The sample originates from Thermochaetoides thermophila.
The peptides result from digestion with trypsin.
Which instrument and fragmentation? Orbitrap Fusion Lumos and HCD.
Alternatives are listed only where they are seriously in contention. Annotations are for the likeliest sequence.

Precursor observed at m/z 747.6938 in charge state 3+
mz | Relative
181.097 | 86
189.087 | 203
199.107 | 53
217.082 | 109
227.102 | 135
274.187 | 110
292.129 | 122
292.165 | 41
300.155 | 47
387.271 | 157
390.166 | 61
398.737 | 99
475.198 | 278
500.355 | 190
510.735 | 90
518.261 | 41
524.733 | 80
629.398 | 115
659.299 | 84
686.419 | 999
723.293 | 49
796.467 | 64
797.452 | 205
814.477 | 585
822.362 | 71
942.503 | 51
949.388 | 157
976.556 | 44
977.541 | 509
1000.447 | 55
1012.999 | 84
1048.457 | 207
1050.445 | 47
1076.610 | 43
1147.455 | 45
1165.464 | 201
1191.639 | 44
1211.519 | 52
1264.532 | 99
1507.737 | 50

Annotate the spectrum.
181.097 -> internal-TP-H2O, 189.087 -> a2, 199.107 -> internal-TP, 217.082 -> b2, 227.102 -> internal-PE, 274.187 -> y2, 292.129 -> internal-YQ, 292.165 -> internal-YK, 300.155 -> internal-GEI, 387.271 -> y3, 390.166 -> internal-PEY, 398.737 -> y7-H2O++, 500.355 -> y4, 518.261 -> internal-PEYK, 629.398 -> y5, 686.419 -> y6, 796.467 -> y7-H2O, 797.452 -> y7-NH3, 814.477 -> y7, 977.541 -> y8, 1012.999 -> y17++, 1050.445 -> b9, 1076.610 -> y9, 1147.455 -> b10-H2O, 1165.464 -> b10, 1191.639 -> y10, 1264.532 -> b11, 1507.737 -> y13

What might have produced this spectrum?
DTPEYKNSDDVYQGEIIVR
Match probability: 99%